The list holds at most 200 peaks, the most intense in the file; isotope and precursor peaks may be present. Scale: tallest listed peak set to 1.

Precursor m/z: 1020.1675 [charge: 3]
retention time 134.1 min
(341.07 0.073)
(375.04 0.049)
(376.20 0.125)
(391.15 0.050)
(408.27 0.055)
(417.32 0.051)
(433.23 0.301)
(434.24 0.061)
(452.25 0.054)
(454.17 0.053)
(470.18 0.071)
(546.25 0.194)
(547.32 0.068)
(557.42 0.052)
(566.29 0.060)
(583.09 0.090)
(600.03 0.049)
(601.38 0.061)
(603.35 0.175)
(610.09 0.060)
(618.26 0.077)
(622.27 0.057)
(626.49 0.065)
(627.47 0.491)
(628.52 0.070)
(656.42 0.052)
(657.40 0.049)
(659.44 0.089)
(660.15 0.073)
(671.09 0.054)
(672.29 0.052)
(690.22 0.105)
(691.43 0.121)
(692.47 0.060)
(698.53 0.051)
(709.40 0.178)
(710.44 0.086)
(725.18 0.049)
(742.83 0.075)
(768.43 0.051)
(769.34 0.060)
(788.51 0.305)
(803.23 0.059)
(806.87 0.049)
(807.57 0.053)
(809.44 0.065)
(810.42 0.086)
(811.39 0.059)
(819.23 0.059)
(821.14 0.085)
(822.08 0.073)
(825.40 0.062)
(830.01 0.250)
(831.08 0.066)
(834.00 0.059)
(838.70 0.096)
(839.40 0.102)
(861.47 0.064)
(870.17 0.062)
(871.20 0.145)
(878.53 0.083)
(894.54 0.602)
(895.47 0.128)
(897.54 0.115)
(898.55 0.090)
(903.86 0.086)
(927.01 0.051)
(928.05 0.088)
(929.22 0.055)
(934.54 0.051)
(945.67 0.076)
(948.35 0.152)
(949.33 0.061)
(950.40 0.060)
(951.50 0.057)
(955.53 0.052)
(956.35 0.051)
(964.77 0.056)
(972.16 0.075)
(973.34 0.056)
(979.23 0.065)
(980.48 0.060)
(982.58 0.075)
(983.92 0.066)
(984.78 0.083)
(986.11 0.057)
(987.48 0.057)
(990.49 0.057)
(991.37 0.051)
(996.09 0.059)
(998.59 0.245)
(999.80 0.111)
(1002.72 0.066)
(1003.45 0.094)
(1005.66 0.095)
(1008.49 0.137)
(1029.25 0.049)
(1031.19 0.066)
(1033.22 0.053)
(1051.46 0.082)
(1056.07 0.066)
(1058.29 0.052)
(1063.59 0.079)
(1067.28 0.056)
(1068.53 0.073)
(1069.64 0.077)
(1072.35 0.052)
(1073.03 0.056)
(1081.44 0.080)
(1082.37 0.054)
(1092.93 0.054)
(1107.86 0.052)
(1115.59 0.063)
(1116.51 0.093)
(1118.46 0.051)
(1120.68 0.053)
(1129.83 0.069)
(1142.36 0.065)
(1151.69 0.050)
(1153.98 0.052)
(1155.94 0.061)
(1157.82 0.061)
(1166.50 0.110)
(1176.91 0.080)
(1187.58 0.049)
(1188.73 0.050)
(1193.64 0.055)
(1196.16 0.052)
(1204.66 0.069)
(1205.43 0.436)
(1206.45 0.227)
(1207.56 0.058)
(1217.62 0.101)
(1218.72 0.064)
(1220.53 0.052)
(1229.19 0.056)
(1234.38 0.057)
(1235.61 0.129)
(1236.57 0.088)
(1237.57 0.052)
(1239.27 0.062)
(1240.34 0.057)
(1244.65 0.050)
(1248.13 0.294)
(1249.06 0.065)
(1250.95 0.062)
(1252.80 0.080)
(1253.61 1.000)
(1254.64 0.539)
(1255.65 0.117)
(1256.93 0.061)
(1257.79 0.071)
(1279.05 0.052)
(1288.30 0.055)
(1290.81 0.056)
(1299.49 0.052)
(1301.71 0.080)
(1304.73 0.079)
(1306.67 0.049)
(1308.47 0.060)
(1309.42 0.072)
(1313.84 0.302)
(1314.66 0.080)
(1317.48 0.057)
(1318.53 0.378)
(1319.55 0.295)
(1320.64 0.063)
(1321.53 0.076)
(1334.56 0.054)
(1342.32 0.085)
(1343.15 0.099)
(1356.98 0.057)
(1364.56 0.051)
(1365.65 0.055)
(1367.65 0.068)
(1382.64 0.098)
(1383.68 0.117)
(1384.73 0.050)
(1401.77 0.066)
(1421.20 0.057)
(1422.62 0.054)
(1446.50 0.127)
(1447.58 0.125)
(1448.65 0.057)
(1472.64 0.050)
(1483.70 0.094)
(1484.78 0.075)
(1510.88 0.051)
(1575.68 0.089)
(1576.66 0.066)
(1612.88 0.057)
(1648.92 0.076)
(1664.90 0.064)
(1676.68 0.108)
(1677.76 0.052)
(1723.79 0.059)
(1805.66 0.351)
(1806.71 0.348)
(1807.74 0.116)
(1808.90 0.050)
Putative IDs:
1. [+229.1629]-DTEDEEAWIQETEPSATSTYLGK[+229.1629] (0.99)
Chemical formula: C127[13C]8H206N28[15N]2O50
Theoretical neutral mass: 3057.4708 Da
Precursor mass error: +3.2 ppm
Backbone bonds with an ion: 17 of 22
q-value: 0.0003
Observed mass: 3057.481 Da
Order not fixed by the main ion series: D1-D4, A7-W8, P14-S15
Labelled peaks: 1253.61 y10 | 894.54 b13-H2O++ | 1254.64 y10 isotope | 627.47 y10++ | 1205.43 b8 | 1318.53 b9 | 1805.66 b13 | 1806.71 b13 isotope | 788.51 b11++ | 1313.84 b21++ | 433.23 y2 | 1319.55 b9 isotope | 1248.13 b20-H2O++ | 830.01 b12-H2O++ | 998.59 y7 | 1206.45 b8 isotope | 546.25 y3 | 709.40 y4 | 603.35 b8++ | 948.35 b6 | 871.20 y14++ | 1235.61 y10-H2O | 1446.50 b10 | 1447.58 b10 isotope | 376.20 y1 | 897.54 y6 | 1166.50 b19-H2O++ | 1676.68 b12 | 690.22 b4 | 1382.64 y11 | 838.70 b12++ | 1483.70 y12 | 1575.68 b11 | 810.42 y5 | 903.86 b13++ | 710.44 y4 isotope | 1342.32 b22++ | 1051.46 y8-H2O | 1069.64 y8 | 1484.78 y12 isotope | 1576.66 b11 isotope | 434.24 y2 isotope | 949.33 b6 isotope | 980.48 y7-H2O | 819.23 b5 | 1677.76 b12 isotope | 806.87 y13++

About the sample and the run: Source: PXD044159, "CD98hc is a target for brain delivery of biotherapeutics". The sample analysed here came from Homo sapiens. The peptides result from digestion with trypsin. Spectra were recorded on Orbitrap Fusion using CID fragmentation. Low-resolution MS/MS; allow 0.5 m/z on fragment masses.